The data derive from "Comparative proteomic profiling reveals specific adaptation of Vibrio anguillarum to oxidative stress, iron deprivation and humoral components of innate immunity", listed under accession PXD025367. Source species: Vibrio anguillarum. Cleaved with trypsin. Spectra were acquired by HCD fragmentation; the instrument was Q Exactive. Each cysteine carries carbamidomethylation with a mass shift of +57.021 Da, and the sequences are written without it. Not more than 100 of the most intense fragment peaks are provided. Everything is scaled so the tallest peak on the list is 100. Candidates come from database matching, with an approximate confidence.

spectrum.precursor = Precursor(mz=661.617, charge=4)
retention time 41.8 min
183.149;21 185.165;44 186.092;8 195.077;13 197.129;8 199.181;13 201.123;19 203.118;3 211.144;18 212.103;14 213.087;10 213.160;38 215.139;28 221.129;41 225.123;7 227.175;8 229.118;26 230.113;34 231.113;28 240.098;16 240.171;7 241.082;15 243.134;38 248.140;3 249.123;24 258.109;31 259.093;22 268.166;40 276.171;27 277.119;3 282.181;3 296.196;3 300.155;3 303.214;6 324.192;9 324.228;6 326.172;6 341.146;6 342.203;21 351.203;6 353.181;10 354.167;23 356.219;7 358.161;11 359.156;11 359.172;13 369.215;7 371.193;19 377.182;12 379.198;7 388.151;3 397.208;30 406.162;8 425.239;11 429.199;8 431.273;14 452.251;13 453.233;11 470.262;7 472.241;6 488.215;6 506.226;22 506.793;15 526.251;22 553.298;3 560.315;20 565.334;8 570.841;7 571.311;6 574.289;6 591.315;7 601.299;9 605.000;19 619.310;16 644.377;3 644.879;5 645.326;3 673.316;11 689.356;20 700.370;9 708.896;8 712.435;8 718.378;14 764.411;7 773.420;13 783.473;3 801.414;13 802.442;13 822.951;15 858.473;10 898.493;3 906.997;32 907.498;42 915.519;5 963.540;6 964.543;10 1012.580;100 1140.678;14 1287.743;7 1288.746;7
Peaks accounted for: {"y8": 1012.580, "y15 2+ isotope": 907.498, "a2": 221.129, "int. PAV": 268.166, "y15 2+": 906.997, "int. PAVE": 397.208, "b2-H2O": 231.113, "b2": 249.123, "b4": 506.226, "int. PAVEE": 526.251, "int. ELV": 342.203, "y4": 560.315, "y5": 689.356, "y15 3+": 605.000, "int. QEL": 371.193, "b5": 619.310, "y8 2+": 506.793, "y13 2+": 822.951, "y3": 431.273, "y9": 1140.678, "b6": 718.378, "y6": 802.442, "b3-H2O": 359.172, "y12 2+": 773.420, "b3": 377.182, "int. PAVEEF": 673.316, "int. VEE": 358.161, "int. TQE": 359.156, "int. QEL-H2O": 353.181, "y14 2+": 858.473, "b5-H2O": 601.299, "int. ELV-H2O": 324.192, "b6-H2O": 700.370, "int. AVEE": 429.199, "int. EEF": 406.162, "y11 2+": 708.896, "y10 isotope": 1288.746, "y10": 1287.743, "a5": 591.315, "y9 2+": 570.841, "int. QELV": 470.262, "y12-H2O 2+": 764.411, "int. LLE": 356.219, "int. TQEL": 472.241, "int. TQE-H2O": 341.146, "y16 2+": 963.540, "y2": 303.214, "b4-H2O": 488.215, "int. PLL": 324.228, "y7": 915.519, "int. IPA": 282.181, "int. AVE": 300.155, "y10 2+": 644.377, "int. EEF-H2O": 388.151, "y7-NH3": 898.493}
Peptide matches:
#1 FTQELVIPAVEEFKPLLEEQKR [99%]
Modified residues: none
Formula: C122H195N29O36
Bond coverage: 19 of 21
Protein: Pyruvate dehydrogenase E1 component (aceE, A0A289G9Q7)
Observed mass: 2642.439 Da